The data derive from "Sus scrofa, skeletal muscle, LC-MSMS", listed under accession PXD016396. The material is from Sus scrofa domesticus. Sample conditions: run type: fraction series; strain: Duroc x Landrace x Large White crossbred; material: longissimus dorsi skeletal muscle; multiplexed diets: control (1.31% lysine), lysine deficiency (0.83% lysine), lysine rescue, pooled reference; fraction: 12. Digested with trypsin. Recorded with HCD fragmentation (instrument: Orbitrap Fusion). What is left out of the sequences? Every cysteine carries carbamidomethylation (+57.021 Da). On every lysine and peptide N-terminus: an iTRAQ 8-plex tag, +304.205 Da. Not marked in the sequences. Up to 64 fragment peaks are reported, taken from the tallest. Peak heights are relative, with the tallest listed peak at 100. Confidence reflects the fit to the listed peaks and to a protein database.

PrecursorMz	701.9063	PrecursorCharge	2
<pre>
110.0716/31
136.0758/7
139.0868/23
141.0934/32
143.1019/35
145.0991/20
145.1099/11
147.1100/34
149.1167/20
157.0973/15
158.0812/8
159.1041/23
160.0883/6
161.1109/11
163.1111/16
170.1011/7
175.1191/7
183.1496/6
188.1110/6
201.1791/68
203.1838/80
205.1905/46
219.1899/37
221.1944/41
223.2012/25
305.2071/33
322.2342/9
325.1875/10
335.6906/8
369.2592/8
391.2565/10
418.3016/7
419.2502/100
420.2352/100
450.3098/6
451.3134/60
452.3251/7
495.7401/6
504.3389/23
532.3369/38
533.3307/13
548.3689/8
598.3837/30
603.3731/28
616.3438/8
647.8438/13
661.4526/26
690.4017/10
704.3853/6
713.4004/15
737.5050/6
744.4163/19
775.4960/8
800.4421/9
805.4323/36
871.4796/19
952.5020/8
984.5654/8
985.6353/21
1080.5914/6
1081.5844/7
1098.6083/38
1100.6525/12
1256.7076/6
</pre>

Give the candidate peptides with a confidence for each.
1) NIASDFK (near certain)

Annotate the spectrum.
391.2565  a1
419.2502  b1
451.3134  y1
504.3389  a2
532.3369  b2
598.3837  y2
603.3731  b3
690.4017  b4
713.4004  y3
800.4421  y4
805.4323  b5
871.4796  y5
952.5020  b6
984.5654  y6

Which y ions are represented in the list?
y1, y2, y3, y4, y5 and y6.